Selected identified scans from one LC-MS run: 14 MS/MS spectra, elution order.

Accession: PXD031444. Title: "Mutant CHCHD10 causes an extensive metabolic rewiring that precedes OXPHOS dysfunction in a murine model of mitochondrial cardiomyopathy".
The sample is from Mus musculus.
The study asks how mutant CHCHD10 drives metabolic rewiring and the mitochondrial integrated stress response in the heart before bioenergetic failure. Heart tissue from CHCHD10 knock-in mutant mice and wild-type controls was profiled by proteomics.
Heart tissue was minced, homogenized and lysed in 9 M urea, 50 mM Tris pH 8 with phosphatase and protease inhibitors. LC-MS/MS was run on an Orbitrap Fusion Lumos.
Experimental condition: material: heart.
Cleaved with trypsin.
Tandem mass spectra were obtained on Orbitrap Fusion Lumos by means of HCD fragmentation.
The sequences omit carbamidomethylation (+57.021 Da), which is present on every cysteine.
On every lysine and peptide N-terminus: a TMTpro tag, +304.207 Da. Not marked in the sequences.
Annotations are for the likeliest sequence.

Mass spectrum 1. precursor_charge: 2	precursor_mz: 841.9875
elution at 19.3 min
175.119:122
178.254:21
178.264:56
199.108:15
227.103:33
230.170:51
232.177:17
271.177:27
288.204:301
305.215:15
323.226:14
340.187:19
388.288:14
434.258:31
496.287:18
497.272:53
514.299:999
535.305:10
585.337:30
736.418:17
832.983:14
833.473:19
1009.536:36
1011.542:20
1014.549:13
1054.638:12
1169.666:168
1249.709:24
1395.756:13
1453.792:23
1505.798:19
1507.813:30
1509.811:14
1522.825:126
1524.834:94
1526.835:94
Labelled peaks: y1 (175.119), internal PE-CO (199.108), internal PE (227.103), y2-NH3 (271.177), y2 (288.204), cleaved tag (305.215), internal PEL (340.187), b1 (434.258), y4-H2O (496.287), y4-NH3 (497.272), y4 (514.299), b2 (535.305), b5++ (585.337), internal TSKD (736.418), precursor-H2O++ (832.983), precursor-NH3++ (833.473), b4 (1054.638), b5 (1169.666), y8 (1249.709), b7 (1395.756)
Peptide: ETSKDPELR [99%]

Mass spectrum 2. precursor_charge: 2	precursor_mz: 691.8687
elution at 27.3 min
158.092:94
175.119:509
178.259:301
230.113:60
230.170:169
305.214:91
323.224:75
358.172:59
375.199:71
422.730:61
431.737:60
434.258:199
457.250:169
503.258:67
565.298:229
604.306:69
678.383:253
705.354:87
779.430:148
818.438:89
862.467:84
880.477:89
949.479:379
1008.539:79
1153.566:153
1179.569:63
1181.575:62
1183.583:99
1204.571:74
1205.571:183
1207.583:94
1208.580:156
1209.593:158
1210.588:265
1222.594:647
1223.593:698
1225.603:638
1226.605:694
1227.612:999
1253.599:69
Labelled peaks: y1-NH3 (158.092), y1 (175.119), cleaved tag (305.214), y3-NH3 (358.172), y3 (375.199), b1 (434.258), y4 (503.258), b2 (565.298), y5 (604.306), b3 (678.383), y6 (705.354), b4 (779.430), y7 (818.438), b5-H2O (862.467), b5 (880.477), y8 (949.479), b6 (1008.539)
Peptide: EMLTTQAER [99%]

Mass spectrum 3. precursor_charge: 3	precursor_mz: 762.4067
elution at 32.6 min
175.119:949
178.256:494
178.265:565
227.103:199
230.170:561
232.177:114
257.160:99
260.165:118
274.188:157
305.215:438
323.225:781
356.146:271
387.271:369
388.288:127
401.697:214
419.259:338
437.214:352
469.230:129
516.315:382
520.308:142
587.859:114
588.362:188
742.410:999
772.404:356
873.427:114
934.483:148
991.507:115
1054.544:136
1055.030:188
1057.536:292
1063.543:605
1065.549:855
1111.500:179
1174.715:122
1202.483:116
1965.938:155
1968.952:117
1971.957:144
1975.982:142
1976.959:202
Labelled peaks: y1 (175.119), y2-NH3 (257.160), y2 (274.188), cleaved tag (305.215), internal PEE (356.146), y3 (387.271), b1 (419.259), internal PEEL (469.230), y4 (516.315), b2 (520.308), y7++ (587.859), y6 (742.410), b8++ (772.404), b7 (1111.500), y7 (1174.715)
Peptide: NTCNSTEKPEELVR [99%]

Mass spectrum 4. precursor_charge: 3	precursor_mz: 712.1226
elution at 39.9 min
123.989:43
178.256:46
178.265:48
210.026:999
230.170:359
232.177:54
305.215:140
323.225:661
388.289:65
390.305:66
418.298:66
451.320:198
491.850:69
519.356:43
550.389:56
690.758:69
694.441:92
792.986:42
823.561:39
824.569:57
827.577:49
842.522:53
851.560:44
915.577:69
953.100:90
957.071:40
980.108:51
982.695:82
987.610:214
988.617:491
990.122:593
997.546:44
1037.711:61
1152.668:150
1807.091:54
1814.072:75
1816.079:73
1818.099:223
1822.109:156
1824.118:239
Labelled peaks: cleaved tag (305.215), y1 (451.320), y3++ (491.850), y2 (550.389), b5++ (792.986), a2 (823.561), b6++ (842.522), b2 (851.560), y3 (982.695), b4 (1152.668)
Peptide: NKWDKVK [90%]

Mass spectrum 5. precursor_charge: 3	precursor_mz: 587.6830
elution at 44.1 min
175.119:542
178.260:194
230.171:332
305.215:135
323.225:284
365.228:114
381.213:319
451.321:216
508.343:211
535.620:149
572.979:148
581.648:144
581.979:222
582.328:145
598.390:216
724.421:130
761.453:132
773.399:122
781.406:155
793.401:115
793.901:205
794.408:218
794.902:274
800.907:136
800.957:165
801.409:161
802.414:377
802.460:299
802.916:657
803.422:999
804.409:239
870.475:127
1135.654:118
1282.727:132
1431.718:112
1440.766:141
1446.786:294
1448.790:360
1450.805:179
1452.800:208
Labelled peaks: cleaved tag (305.215), y1 (451.321), b8++ (582.328), y2 (598.390), y3 (761.453), b6-NH3 (870.475)
Peptide: SRPGNALYFK [90%]

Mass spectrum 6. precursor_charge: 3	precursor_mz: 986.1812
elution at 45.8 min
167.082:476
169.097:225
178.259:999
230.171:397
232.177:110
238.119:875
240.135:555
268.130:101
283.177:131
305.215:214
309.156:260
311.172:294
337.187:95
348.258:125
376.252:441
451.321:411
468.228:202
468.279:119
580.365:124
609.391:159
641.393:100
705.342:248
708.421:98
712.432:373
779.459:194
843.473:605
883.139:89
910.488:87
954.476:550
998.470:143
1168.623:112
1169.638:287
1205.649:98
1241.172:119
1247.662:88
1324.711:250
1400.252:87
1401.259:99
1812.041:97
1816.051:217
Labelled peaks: internal PAA (240.135), cleaved tag (305.215), internal PPAA (337.187), a1 (348.258), b1 (376.252), y1 (451.321), internal PPAAM (468.228), y2 (580.365), b4 (641.393), y3 (708.421), b5 (712.432), y4 (779.459), b6 (843.473)
Peptide: APPAAMPSTSTEGVTGTSTEAQEK [90%]

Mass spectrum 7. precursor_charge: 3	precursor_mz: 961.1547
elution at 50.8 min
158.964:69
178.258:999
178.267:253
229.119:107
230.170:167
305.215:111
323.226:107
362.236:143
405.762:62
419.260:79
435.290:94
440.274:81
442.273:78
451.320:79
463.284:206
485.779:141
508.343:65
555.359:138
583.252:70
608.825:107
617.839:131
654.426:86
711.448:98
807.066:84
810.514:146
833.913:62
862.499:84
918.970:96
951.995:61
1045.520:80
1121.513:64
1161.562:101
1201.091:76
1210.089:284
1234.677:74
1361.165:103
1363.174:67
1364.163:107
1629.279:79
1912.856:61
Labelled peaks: cleaved tag (305.215), b1 (362.236), a2 (435.290), y1 (451.320), b2 (463.284), y2 (508.343), internal PPWSD (583.252), y8++ (617.839), y19+++ (807.066), y12++ (833.913), y5 (862.499), y14++ (918.970), b7 (1045.520), y18++ (1161.562), y19-H2O++ (1201.091), y19++ (1210.089), y8 (1234.677)
Peptide: GTPPWSDGLTTDDSERPQEGK [90%]

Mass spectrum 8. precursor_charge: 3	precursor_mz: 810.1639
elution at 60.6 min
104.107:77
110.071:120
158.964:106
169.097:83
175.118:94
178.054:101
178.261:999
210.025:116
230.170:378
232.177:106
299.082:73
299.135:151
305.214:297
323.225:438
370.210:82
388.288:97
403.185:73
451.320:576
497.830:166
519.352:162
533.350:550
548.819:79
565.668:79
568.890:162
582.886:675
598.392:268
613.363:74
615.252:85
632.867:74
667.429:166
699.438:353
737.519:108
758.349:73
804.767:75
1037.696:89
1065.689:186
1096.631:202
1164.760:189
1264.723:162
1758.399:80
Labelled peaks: internal PA (169.097), internal PSN (299.135), cleaved tag (305.214), y1 (451.320), b4++ (497.830), b5++ (533.350), y7++ (548.819), b6++ (582.886), y2 (598.392), y9++ (632.867), y3 (699.438), b1 (737.519), a5 (1037.696), b5 (1065.689), y7 (1096.631), b6 (1164.760), y9 (1264.723)
Peptide: KLGSAVPAPSNVTFK [99%]

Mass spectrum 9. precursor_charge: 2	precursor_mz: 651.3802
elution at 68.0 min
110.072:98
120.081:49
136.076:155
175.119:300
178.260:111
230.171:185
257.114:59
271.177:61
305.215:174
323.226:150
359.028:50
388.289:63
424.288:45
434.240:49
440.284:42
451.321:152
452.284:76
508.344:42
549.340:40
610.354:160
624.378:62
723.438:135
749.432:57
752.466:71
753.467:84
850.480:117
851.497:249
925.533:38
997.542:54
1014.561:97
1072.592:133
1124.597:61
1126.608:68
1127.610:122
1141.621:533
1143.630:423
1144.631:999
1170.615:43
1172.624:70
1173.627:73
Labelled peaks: F immonium (120.081), Y immonium (136.076), y1 (175.119), y2-NH3 (271.177), cleaved tag (305.215), a1 (424.288), y3-NH3 (434.240), b1 (452.284), b3 (610.354), b4 (723.438), y6 (749.432), y7 (850.480), b5 (851.497), b6-NH3 (997.542), b6 (1014.561)
Peptide: FTGLQYLR [99%]

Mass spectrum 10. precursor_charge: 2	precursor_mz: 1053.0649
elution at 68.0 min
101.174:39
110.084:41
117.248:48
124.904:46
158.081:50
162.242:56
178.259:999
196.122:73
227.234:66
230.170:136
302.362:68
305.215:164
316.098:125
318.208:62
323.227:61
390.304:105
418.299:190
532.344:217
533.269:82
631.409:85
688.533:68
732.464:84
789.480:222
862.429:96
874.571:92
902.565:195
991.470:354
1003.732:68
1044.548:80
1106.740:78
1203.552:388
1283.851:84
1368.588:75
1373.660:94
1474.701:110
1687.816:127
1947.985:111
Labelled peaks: cleaved tag (305.215), a1 (390.304), b1 (418.299), b2 (532.344), y4 (533.269), b3 (631.409), b4 (732.464), b5 (789.480), y7 (862.429), a6 (874.571), b6 (902.565), y8 (991.470), precursor-NH3++ (1044.548), y10 (1203.552), y12 (1373.660), y13 (1474.701), y15 (1687.816)
Peptide: INVTGIPDELSEEQTR [90%]

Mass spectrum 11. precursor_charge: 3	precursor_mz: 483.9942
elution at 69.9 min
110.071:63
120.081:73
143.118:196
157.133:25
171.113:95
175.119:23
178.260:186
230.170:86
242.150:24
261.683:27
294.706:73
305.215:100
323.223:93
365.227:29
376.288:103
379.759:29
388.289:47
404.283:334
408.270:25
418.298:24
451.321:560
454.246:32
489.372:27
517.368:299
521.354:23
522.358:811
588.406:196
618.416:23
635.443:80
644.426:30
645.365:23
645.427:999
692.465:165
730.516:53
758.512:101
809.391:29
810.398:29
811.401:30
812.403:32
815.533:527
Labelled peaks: internal GI-CO (143.118), internal GI (171.113), internal IAG (242.150), y2++ (261.683), cleaved tag (305.215), a1 (376.288), b1 (404.283), y1 (451.321), a2 (489.372), b2 (517.368), y2 (522.358), b3 (588.406), y3-NH3 (618.416), y3 (635.443), b4 (645.427), y4 (692.465), a5 (730.516), b5 (758.512), b6 (815.533)
Peptide: VIAGIGLAK [99%]

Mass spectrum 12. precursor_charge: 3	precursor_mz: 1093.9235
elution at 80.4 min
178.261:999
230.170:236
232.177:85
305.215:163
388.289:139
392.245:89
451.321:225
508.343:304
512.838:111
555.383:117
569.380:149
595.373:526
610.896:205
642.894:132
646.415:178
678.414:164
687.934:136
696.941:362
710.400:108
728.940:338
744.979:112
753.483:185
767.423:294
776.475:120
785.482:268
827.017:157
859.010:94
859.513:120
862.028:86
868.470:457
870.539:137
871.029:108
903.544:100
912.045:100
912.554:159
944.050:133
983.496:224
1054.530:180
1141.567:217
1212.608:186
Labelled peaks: cleaved tag (305.215), b1 (392.245), y1 (451.321), y2 (508.343), b4++ (512.838), b5++ (569.380), y3 (595.373), b6++ (642.894), b7++ (678.414), y4 (710.400), b8++ (728.940), y5 (767.423), b9-H2O++ (776.475), b9++ (785.482), b10++ (859.010), b10++ isotope (859.513), y6 (868.470), b12-H2O++ (944.050), y7 (983.496), y8 (1054.530), y9 (1141.567), y10 (1212.608)
Peptide: SSLKLM[Oxidation]ATLFSTYASADTGDSGK [99%]

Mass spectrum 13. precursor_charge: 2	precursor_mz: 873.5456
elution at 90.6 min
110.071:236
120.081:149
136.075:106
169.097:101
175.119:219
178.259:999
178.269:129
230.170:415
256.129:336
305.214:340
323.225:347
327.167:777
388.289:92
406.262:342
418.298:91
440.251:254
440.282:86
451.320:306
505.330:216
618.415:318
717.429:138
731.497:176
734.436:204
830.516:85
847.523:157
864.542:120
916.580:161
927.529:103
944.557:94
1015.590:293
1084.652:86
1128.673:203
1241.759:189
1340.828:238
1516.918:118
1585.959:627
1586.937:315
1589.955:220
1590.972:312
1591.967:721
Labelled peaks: y1 (175.119), cleaved tag (305.214), b1 (406.262), b2 (505.330), b3 (618.415), y7 (717.429), b4 (731.497), y8 (830.516), precursor-H2O++ (864.542), b6 (916.580), y9-NH3 (927.529), y9 (944.557), y10 (1015.590), y11 (1128.673), y12 (1241.759), y13 (1340.828)
Peptide: TVLLANIGTISAIR [99%]

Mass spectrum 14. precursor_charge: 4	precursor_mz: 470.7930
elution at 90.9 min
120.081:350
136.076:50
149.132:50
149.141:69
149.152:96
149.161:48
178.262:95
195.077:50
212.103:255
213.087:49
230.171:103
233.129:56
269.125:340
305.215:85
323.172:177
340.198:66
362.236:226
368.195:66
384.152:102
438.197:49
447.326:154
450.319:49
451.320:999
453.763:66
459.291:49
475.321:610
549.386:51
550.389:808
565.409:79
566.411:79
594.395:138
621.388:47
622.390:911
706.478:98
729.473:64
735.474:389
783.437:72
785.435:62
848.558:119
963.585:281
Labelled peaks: F immonium (120.081), internal PN (212.103), internal DP (213.087), internal PNG (269.125), cleaved tag (305.215), b1 (362.236), internal PNGV (368.195), internal DPNG (384.152), a2 (447.326), y1 (451.320), y6++ (459.291), b2 (475.321), y2 (550.389), a3 (594.395), b3 (622.390), y4 (706.478), b4 (735.474), b5 (848.558), b6 (963.585)
Peptide: GLFIIDPNGVVK [99%]